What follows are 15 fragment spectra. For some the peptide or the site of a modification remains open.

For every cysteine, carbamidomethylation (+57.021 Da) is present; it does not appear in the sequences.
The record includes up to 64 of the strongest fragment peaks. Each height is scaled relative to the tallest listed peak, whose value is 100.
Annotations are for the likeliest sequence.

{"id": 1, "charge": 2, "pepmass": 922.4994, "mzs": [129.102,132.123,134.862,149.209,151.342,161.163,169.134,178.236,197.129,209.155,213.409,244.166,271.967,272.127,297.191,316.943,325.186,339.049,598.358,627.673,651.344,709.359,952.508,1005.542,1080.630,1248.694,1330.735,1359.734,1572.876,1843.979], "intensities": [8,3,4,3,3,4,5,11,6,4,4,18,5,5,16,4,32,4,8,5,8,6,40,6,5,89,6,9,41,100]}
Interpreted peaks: {"y1-H2O": 129.102, "int PV-CO": 169.134, "int PV": 197.129, "y2": 244.166, "b3": 272.127, "int PAK": 297.191, "int PVQ": 325.186, "y5": 598.358, "int PAKPQE": 651.344, "y8": 952.508, "y11": 1248.694, "y12-NH3": 1359.734, "y14": 1572.876}
Possible sequences:
1) AAEPVQPAKPQEPEKPK (0.90)
Bonds covered: 5 of 16 | From protein: Zinc finger protein on ecdysone puffs isoform X1 (LOC113494806, A0A7E5VLA1) | Observed mass: 1842.984 Da

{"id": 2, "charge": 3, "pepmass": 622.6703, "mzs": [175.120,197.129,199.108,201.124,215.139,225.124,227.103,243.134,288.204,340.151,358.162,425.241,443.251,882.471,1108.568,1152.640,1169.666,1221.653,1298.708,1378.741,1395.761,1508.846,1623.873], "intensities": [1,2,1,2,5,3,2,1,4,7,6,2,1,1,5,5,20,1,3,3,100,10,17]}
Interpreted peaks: {"y1": 175.120, "int PT": 199.108, "int TV": 201.124, "a2": 215.139, "b2-H2O": 225.124, "int PE": 227.103, "b2": 243.134, "y2": 288.204, "b3-H2O": 340.151, "b3": 358.162, "y10-NH3": 1152.640, "y10": 1169.666, "y11": 1298.708, "y12-NH3": 1378.741, "y12": 1395.761, "y13": 1508.846, "y14": 1623.873}
Possible sequences:
1) ELDIPEPTVIRGEELR (0.90)
Bonds covered: 7 of 15 | From protein: Probable aminopeptidase NPEPL1 isoform X1 (LOC113494458, A0A7E5VJU0) | Observed mass: 1864.989 Da

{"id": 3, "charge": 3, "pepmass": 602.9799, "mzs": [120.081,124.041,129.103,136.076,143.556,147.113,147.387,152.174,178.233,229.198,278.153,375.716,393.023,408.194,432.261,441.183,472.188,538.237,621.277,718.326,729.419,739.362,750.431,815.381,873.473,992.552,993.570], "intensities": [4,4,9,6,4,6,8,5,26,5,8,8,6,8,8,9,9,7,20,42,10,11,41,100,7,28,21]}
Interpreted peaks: {"y1-H2O": 129.103, "y1": 147.113, "y2": 278.153, "b7 2+": 375.716, "y7 2+": 408.194, "b8 2+": 432.261, "int PPMD": 441.183, "int PPPMD": 538.237, "y5": 621.277, "y6": 718.326, "b7": 750.431, "y7": 815.381, "b9": 992.552}
Possible sequences:
1) KRPAPAELEPPPMDMK (0.90)
Bonds covered: 7 of 15 | From protein: Protein muscleblind isoform X1 (LOC113501159, A0A7E5WCW5) | Observed mass: 1805.918 Da

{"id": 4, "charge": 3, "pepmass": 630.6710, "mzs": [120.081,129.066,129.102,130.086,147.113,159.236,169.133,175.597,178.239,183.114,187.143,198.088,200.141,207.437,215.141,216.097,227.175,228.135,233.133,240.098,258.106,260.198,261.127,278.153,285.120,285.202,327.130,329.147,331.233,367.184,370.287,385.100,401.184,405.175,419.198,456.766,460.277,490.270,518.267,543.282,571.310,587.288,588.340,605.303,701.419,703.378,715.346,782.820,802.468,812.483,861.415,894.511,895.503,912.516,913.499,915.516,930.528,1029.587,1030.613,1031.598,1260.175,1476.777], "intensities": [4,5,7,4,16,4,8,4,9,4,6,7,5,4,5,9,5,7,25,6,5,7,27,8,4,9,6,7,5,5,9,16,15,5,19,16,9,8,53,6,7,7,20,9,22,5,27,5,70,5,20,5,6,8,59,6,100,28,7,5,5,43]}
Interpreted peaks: {"y1-H2O": 129.102, "y1-NH3": 130.086, "y1": 147.113, "int TI-CO": 187.143, "int SQ-H2O": 198.088, "int QV-CO": 200.141, "int TI": 215.141, "int SQ": 216.097, "int QV": 228.135, "a2": 233.133, "y2": 260.198, "b2": 261.127, "int QEA": 329.147, "y3": 331.233, "b4-H2O": 401.184, "b4": 419.198, "y8-H2O 2+": 456.766, "y4": 460.277, "a5": 490.270, "b5": 518.267, "y5-NH3": 571.310, "b6-H2O": 587.288, "y5": 588.340, "b6": 605.303, "y6": 701.419, "b7-H2O": 715.346, "y7": 802.468, "b8": 861.415, "y8-H2O": 912.516, "y8-NH3": 913.499, "y8": 930.528, "y9": 1029.587}
Possible sequences:
1) M[+15.9949]LSAVSQQVQTIQEALK (0.99)
Bonds covered: 13 of 16 | Observed mass: 1888.991 Da

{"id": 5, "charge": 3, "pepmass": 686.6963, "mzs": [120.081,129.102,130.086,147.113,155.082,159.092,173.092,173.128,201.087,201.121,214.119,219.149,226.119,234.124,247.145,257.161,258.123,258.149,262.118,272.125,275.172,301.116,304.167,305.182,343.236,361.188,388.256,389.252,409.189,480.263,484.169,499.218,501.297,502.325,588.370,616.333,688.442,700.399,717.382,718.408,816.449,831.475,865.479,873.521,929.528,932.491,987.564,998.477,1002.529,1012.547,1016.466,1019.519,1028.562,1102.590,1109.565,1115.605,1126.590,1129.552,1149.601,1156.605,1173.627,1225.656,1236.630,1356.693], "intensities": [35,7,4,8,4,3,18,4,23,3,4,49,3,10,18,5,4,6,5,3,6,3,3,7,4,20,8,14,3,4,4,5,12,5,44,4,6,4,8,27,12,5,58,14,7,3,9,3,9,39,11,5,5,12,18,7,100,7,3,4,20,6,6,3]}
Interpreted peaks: {"immonium F": 120.081, "y1-H2O": 129.102, "y1-NH3": 130.086, "y1": 147.113, "b3": 304.167, "y3": 305.182, "y5": 501.297, "y6": 616.333, "y7": 717.382, "y8": 816.449, "y9": 929.528, "b10": 1016.466, "b11": 1129.552}
Possible sequences:
1) FGVVDPNTGEIIVTDPVTGK (0.90)
Bonds covered: 9 of 19 | From protein: Protein 4.1 homolog isoform X1 (LOC113494423, A0A7E5VJS5) | Observed mass: 2057.067 Da

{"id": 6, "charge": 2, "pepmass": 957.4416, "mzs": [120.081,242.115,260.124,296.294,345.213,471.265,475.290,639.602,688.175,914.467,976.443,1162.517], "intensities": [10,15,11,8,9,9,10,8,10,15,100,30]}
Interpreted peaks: {"immonium F": 120.081, "b3-H2O": 242.115, "b3": 260.124, "y4": 475.290, "y8": 976.443, "y9": 1162.517}
Possible sequences:
1) TTGIFMTWPDCETQVK (0.90)
Bonds covered: 4 of 15 | From protein: Ribonuclease H1 (LOC113492827, A0A7E5VDF6) | Observed mass: 1912.869 Da

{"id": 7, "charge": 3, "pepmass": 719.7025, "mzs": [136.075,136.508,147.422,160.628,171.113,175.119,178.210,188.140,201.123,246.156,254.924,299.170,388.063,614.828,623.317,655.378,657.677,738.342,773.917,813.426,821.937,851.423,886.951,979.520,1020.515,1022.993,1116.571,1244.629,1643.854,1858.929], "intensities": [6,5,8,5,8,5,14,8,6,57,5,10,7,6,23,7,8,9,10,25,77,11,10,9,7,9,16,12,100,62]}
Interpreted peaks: {"immonium Y": 136.075, "b2": 171.113, "y1": 175.119, "int SL": 201.123, "y2": 246.156, "b3": 299.170, "y5": 623.317, "y6": 738.342, "y14-NH3 2+": 813.426, "y14 2+": 821.937, "y7": 851.423, "y8": 979.520, "y9": 1116.571, "y10": 1244.629, "y16": 1858.929}
Possible sequences:
1) LGQSEPTSLQHKLDVYDAR (0.99)
Bonds covered: 11 of 18 | From protein: transketolase (LOC113499721, A0A7E5W6G7) | Observed mass: 2156.086 Da

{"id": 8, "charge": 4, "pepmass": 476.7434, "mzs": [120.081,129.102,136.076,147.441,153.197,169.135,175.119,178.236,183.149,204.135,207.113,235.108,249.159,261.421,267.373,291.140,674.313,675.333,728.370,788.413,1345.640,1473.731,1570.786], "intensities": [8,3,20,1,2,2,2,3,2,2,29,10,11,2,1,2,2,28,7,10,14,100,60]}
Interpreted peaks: {"immonium F": 120.081, "y1-H2O": 129.102, "a2": 207.113, "b2": 235.108, "y12-H2O 2+": 728.370, "y12": 1473.731, "y13": 1570.786}
Possible sequences:
1) SFVPPVRDEESETQRK (0.60)
2) another sequence or form (0.40)
Observed mass: 1902.944 Da

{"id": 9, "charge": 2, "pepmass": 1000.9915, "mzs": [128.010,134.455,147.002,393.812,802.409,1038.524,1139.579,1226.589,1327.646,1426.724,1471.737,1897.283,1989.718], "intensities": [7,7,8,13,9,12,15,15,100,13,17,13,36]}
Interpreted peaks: {"y10": 1038.524, "y11": 1139.579, "y12": 1226.589, "y13": 1327.646, "y14": 1426.724}
Possible sequences:
1) SLADTSVTSTADLSVFSSGR (0.90)
Bonds covered: 5 of 19 | Observed mass: 1999.968 Da

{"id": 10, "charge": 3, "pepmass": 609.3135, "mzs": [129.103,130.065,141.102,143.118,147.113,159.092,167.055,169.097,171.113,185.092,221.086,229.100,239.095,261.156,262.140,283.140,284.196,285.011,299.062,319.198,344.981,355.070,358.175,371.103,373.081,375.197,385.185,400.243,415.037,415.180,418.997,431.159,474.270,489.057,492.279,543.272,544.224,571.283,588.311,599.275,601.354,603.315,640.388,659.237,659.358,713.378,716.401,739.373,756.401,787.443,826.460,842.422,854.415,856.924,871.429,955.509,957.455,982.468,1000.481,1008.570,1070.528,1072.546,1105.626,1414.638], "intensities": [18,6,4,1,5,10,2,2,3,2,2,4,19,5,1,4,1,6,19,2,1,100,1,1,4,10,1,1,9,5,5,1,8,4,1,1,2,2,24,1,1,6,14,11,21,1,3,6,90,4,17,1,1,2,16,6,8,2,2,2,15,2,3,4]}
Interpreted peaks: {"y1-H2O": 129.103, "int PA-CO": 141.102, "a2": 143.118, "y1": 147.113, "immonium W": 159.092, "int PA": 169.097, "b2": 171.113, "int PM": 229.100, "y3": 261.156, "int PAN": 283.140, "b3": 284.196, "y4-NH3": 358.175, "y4": 375.197, "int NVNG": 385.185, "int PMW": 415.180, "int WED": 431.159, "y5": 474.270, "int KPMW": 543.272, "int PMWE": 544.224, "y6-NH3": 571.283, "y6": 588.311, "precursor-H2O 3+": 603.315, "b6": 640.388, "y7": 659.358, "y8-NH3": 739.373, "y8": 756.401, "b7": 826.460, "y9-NH3": 854.415, "y16 2+": 856.924, "y9": 871.429, "b8": 955.509, "y10-H2O": 982.468, "y10": 1000.481, "b9": 1070.528, "y13": 1414.638}
Possible sequences:
1) LGIKPMWEDPANVNGGK (0.99)
Bonds covered: 14 of 16 | Observed mass: 1824.919 Da

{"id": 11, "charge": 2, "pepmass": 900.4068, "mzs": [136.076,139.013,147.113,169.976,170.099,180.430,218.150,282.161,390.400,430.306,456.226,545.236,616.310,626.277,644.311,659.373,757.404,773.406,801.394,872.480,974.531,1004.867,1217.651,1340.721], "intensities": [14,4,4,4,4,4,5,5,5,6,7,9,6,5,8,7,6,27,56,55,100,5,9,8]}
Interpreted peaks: {"immonium Y": 136.076, "y1": 147.113, "y2": 218.150, "y4": 430.306, "int PAFND": 545.236, "y6": 659.373, "y9": 974.531}
Possible sequences:
1) YDSGCGWPAFNDVLAK (0.90)
Bonds covered: 5 of 15 | From protein: Peptide-methionine (R)-S-oxide reductase (LOC113492737, A0A7E5VD17) | Observed mass: 1798.799 Da

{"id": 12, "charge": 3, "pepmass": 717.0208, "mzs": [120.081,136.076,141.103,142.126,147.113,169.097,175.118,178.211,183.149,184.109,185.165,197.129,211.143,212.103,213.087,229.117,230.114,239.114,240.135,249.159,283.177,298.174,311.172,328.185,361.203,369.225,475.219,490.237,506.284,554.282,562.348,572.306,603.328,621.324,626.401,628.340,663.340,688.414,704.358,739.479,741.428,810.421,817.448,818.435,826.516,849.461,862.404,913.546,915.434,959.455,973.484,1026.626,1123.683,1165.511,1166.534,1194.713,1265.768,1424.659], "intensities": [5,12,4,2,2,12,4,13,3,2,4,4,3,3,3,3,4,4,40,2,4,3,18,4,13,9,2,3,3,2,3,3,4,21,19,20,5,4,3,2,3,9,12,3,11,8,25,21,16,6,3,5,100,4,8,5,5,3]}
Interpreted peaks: {"immonium F": 120.081, "immonium Y": 136.076, "y1": 147.113, "b2": 239.114, "y5 2+": 311.172, "y5": 621.324, "b6": 663.340, "b7": 810.421, "y7": 817.448, "b8": 973.484}
Possible sequences:
1) THPIDVFYTEEPVPDYVK (0.90)
Bonds covered: 7 of 17 | From protein: RNA helicase (LOC113505071, A0A7E5WRY1) | Observed mass: 2148.041 Da

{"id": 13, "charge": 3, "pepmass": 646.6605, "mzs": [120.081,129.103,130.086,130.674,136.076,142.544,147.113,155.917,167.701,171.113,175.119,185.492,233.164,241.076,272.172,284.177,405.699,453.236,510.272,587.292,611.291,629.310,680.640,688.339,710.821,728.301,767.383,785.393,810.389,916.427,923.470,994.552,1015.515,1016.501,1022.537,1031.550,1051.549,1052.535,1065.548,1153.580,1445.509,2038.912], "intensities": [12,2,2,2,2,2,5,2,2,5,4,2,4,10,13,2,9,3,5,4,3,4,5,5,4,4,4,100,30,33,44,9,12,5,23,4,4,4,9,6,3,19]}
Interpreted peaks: {"y1": 175.119, "y2": 272.172, "b8 2+": 405.699, "b9-H2O 2+": 453.236, "y4": 587.292, "b6": 611.291, "y5": 688.339, "y6-H2O": 767.383, "y6": 785.393, "b8": 810.389, "y7": 916.427, "b9": 923.470, "y8": 1015.515, "b10": 1022.537, "b11": 1153.580}
Possible sequences:
1) GGRPNEQALVMPTWEPR (0.99)
Bonds covered: 9 of 16 | From protein: Protein FAM98A (LOC113505056, A0A7E5WRW4) | Observed mass: 1936.960 Da

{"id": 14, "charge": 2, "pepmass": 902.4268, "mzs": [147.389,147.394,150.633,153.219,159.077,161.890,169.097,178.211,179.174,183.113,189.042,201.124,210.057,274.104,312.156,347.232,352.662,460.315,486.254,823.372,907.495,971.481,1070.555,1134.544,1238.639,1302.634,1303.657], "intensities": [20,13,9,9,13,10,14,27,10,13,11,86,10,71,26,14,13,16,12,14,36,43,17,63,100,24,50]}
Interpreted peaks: {"a2": 201.124, "int TGD": 274.104, "b3-H2O": 312.156, "y3": 347.232, "y4": 460.315, "y8 2+": 486.254, "y8-CH4SO": 907.495, "y8": 971.481, "y9-CH4SO": 1070.555, "y9": 1134.544, "y11-CH4SO": 1238.639, "y11": 1302.634}
Possible sequences:
1) EVTGDPAYSM[+15.9949]YNLSLK (0.90)
Bonds covered: 5 of 15 | Observed mass: 1802.839 Da

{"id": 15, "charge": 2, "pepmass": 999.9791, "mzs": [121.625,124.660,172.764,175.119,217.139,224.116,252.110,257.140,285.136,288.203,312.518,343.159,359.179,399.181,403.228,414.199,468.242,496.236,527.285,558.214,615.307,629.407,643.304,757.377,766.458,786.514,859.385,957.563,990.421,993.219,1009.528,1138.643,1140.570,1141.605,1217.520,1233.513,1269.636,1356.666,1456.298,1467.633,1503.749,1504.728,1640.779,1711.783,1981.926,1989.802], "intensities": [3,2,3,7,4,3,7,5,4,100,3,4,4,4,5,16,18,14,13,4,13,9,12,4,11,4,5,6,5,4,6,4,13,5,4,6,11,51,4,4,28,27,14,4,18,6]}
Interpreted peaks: {"y1": 175.119, "a2": 217.139, "int NH-CO": 224.116, "int NH": 252.110, "int HF-CO": 257.140, "int HF": 285.136, "y2": 288.203, "b3": 359.179, "int NHF": 399.181, "y3": 403.228, "a4": 468.242, "b4": 496.236, "a5": 615.307, "y5": 629.407, "b5": 643.304, "y6": 766.458, "b7": 859.385, "b8": 990.421, "y8": 1009.528, "y9": 1140.570, "b10": 1233.513, "y10": 1269.636, "y11": 1356.666, "y12": 1503.749, "y13": 1640.779, "b14": 1711.783}
Possible sequences:
1) IMNHFSEMNEHIIDIR (0.99)
Bonds covered: 11 of 15 | From protein: Nucleolar protein 6-like (LOC113504068, A0A7E5WP85) | Observed mass: 1997.944 Da

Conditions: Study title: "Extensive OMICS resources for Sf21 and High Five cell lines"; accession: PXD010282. Species listed for the study: Spodoptera frugiperda and Trichoplusia ni. Digestion was done with trypsin. Processing: isotope clusters collapsed and converted to charge 1; other peaks left as measured.